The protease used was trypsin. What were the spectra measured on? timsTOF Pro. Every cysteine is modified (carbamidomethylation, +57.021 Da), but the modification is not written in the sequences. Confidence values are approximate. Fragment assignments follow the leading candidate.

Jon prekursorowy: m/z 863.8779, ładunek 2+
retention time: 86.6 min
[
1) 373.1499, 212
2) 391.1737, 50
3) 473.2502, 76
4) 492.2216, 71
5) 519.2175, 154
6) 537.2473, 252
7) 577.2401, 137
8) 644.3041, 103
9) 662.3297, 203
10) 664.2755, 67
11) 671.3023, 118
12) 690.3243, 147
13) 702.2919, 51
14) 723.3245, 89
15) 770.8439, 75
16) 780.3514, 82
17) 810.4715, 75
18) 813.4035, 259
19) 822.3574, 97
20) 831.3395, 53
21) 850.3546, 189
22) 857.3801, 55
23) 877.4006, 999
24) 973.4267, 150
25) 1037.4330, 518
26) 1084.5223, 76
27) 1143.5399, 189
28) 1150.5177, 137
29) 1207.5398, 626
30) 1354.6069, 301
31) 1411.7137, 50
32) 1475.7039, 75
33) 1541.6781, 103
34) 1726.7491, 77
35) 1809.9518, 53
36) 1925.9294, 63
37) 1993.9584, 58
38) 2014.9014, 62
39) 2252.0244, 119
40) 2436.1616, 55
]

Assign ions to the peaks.
537.2473 y4
723.3245 y5 +W
780.3514 y6 +G
877.4006 y7 +P
1037.4330 y8 +C
519.2175 y8 2+
1150.5177 y9 +L
1207.5398 y10 +G
1354.6069 y11 +F
770.8439 y12 2+ +W
373.1499 b3 +GEW
577.2401 b5 +FG
690.3243 b6 +L
850.3546 b7 +C
473.2502 y4-CH4SO
813.4035 y7-CH4SO
1143.5399 y10-CH4SO
662.3297 a6
822.3574 a7
1726.7491 precursor
391.1737 WFG internal

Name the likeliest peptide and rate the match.
GEWFGLCPGWWGM(ox)K
Confidence: high

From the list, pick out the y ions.
y4, y5, y6, y7, y8, y9, y10, y11 and y12.

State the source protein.
Scavenger receptor cysteine-rich type 1 protein M130 isoform X1 (LOC106570622, A0A1S3M5V7, Salmo salar), residues 249 to 262; it is shared, with other genes numbering 5.

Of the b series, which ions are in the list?
b3, b5, b6 and b7.

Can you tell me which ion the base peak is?
The identity of the m/z 877.4006 peak is y7: the last 7 residues (PGWWGMK), charge 1+.